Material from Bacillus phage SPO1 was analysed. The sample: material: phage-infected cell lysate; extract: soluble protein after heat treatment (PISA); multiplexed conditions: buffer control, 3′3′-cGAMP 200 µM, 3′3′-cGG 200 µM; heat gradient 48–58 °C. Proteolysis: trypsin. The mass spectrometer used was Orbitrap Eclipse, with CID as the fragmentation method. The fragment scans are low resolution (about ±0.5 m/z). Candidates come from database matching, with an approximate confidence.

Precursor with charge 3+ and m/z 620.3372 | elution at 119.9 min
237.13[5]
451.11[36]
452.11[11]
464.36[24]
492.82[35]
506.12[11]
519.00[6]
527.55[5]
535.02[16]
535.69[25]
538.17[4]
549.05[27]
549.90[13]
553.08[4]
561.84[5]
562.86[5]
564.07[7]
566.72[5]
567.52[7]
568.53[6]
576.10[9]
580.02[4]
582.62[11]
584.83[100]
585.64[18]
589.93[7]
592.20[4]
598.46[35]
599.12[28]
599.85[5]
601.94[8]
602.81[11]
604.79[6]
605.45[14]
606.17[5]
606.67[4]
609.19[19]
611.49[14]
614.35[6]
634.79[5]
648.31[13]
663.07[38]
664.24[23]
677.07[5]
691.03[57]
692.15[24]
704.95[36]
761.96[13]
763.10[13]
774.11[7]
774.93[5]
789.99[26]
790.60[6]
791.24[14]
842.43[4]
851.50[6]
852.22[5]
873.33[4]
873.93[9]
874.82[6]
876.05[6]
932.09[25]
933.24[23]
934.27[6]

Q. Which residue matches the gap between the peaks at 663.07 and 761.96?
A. With a residue mass of 99.07, valine (V) matches the gap of 98.89.

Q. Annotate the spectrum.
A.
y3 451.11
y5 663.07
y6 761.96
y8 932.09
y9++ 535.02
y10++ 584.83
b3 576.10
b4 691.03
b5 789.99
b7++ 492.82
b8++ 549.05
b9++ 598.46
b11++ 704.95
y3 iso1 452.11
b4 iso1 692.15

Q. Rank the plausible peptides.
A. [TMTpro]-EAADVHGLVPDYLR
Reliability: very high, 99%

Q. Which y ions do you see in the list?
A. y3, y5, y6, y8, y9 and y10.

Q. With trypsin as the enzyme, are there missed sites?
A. The peptide contains none.

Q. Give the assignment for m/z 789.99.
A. The peak at m/z 789.99 is assigned to b5, which represents the first 5 residues (EAADV), charge 1+.